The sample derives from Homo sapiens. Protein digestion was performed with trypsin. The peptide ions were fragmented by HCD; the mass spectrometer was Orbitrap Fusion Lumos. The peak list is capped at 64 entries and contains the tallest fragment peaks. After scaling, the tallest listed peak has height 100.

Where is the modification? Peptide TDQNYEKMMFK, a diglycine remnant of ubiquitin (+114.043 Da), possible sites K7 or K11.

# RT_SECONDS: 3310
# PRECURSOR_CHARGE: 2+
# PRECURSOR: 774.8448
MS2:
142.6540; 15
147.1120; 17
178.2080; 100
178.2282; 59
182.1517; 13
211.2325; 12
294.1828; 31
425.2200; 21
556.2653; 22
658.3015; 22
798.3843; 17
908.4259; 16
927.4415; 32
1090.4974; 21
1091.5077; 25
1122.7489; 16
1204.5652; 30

The modification must be on K7, not on K11, to fit y2 at 294.1828, y3 at 425.2200 and y4 at 556.2653. It sits on K7: TDQNYEK(gg)MMFK.

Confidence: 0.99
Ions assigned: 147.1120 (y1) | 294.1828 (y2) | 425.2200 (y3) | 556.2653 (y4) | 798.3843 (y5) | 927.4415 (y6) | 1090.4974 (y7) | 1204.5652 (y8) | 658.3015 (y9-NH3++) | 1091.5077 (y7 iso1)